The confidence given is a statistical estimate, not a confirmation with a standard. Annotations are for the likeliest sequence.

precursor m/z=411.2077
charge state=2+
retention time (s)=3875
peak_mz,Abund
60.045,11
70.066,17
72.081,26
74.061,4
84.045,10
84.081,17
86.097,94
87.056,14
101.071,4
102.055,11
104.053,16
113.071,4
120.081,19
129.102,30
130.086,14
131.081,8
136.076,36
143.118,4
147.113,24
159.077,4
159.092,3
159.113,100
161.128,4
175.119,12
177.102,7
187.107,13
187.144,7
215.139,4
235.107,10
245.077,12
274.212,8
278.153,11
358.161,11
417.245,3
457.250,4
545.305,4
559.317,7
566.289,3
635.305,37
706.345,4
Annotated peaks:
60.045 a1
72.081 imm V
84.045 imm E-H2O
84.081 imm K-NH3
86.097 imm L/I
102.055 imm E
104.053 imm M
129.102 y1-H2O
130.086 y1-NH3
147.113 y1
159.113 a2
187.107 b2
245.077 internal-DE
278.153 y2
358.161 internal-DEL
635.305 y5
Likeliest peptide: SVDELMK [more likely than not]
Observed mass: 820.401 Da

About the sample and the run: Conditions of this sample: organism: Thalassiosira pseudonana; strain: CCMP1335; material: whole cells; treatment: zinc added (no cobalt); time: log phase; medium: EDTA-buffered trace metal seawater medium. Digestion protease: trypsin. The spectra were recorded on Q Exactive.